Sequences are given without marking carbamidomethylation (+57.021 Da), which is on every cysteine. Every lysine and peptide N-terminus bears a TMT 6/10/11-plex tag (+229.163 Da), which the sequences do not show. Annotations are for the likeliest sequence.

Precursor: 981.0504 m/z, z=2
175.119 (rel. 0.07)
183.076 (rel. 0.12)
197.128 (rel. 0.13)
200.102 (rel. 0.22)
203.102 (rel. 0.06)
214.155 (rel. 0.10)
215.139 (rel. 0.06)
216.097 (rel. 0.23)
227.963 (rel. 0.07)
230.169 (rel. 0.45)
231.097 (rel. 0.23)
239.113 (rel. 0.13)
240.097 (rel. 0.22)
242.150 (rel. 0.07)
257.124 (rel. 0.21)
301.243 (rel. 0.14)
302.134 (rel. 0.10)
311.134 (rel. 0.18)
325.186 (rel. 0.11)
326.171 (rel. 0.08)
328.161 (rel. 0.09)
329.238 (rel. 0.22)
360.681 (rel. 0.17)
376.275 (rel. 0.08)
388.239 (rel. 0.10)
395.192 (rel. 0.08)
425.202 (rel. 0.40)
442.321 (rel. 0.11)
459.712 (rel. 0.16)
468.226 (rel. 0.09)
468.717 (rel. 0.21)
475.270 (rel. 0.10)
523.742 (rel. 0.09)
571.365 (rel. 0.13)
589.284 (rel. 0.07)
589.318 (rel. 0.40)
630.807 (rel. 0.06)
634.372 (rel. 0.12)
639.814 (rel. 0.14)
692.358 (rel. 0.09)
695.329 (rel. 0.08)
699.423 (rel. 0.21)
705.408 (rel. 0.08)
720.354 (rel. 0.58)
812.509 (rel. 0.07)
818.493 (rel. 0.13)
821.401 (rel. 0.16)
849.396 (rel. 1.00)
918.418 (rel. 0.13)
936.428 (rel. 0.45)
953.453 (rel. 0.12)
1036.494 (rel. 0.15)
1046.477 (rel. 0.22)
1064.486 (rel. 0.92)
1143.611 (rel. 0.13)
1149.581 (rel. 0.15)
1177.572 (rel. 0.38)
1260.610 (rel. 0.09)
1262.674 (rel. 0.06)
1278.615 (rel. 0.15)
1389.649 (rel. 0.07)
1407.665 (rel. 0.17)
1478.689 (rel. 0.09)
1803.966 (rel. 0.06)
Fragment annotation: 376.275 y1, 634.372 y4, 705.408 y5, 818.493 y6, 1262.674 y10, 329.238 b1, 442.321 b2, 571.365 b3, 699.423 b4, 812.509 b5, 1143.611 b8, 301.243 a1, 230.169 tag ion
Top candidate: VIEQLSEDLAGNSK 90%
Elemental formula: C79[13C]8H147N19[15N]2O29; Precursor mass error: -1.0 ppm; Share of listed intensity explained: 17%; Observed mass: 1960.086 Da

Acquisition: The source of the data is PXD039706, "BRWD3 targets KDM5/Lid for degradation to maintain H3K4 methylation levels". The sample material stems from Drosophila melanogaster. Experimental condition: material: embryos; time: 18-24 h after egg laying; extract: anti-HA immunoprecipitation; mixed conditions: BRWD3-HA IP and Oregon-R control IP, 3 replicates each. Digestion of the proteins employed trypsin. Which instrument and fragmentation? Orbitrap Fusion and HCD.